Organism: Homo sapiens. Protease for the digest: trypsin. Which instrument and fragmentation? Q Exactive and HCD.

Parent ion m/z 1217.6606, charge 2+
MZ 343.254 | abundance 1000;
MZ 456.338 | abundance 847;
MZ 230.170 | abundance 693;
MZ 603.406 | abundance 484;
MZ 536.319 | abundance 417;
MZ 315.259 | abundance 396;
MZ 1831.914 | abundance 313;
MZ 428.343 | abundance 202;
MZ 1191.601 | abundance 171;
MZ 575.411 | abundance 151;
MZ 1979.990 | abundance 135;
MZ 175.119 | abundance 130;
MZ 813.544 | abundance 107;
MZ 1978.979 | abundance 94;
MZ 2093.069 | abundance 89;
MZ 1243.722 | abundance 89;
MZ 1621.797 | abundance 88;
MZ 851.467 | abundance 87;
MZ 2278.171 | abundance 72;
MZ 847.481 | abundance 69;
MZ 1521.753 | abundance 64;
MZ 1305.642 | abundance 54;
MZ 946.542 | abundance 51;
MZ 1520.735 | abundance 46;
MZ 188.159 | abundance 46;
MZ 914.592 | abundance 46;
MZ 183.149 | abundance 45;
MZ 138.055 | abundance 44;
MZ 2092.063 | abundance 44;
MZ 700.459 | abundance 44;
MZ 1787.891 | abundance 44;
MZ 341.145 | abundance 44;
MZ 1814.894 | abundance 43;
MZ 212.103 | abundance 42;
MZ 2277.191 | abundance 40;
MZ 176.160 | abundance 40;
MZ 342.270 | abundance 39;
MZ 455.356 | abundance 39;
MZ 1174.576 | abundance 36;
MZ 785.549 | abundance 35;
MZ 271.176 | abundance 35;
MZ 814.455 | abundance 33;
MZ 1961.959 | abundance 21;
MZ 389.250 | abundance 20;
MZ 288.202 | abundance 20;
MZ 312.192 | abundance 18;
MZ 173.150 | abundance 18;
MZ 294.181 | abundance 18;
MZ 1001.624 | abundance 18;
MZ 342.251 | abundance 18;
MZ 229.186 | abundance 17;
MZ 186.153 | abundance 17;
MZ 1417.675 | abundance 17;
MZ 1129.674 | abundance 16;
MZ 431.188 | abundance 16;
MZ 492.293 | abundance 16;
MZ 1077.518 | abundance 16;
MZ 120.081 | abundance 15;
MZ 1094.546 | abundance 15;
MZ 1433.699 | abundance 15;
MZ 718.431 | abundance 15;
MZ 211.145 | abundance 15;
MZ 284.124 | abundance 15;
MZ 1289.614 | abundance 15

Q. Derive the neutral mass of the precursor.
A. 2433.307 Da, the result of (m/z minus 1.00728) times 2.

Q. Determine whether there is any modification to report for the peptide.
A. Yes, specifically a TMT 6/10/11-plex tag on the N-terminus.

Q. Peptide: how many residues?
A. Number of residues: 19.

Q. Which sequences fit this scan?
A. (tmt)-LIFPITSQNPNELSDFTLR [secure, 99%]

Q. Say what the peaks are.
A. b_1 (343.254), b_2 (456.338), whole tag (230.170), b_3 (603.406), y_4 (536.319), a_1 (315.259), y_16 (1831.914), a_2 (428.343), y_10 (1191.601), a_3 (575.411), y_17 13C (1979.990), y_1 (175.119), b_5 (813.544), y_17 (1978.979), y_18 13C (2093.069), b_9 (1243.722), y_7 (851.467), y_11 (1305.642), y_13 (1520.735), b_6 (914.592), int(PI-CO) (183.149), y_18 (2092.063), b_4 (700.459), int(PNE) (341.145), y_16-NH3 (1814.894), int(NP) (212.103), y_10-NH3 (1174.576), a_5 (785.549), y_2-NH3 (271.176), y_17-NH3 (1961.959), y_3 (389.250), y_2 (288.202), int(PIT) (312.192), int(PIT-H2O) (294.181), b_7 (1001.624), b_8 (1129.674), int(TSQN) (431.188), y_9-NH3 (1077.518), Imm-F (120.081), y_9 (1094.546), y_12 (1433.699), int(PI) (211.145)

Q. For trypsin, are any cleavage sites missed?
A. Zero missed sites.

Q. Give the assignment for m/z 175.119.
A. For m/z 175.119, the assignment is y_1: the last residue (R), charge 1+.

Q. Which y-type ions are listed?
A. y1, y2, y3, y4, y7, y9, y10, y11, y12, y13, y16, y17 and y18.

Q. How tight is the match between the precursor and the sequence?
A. Against the calculated m/z of 1217.6626, the error is -1.7 ppm.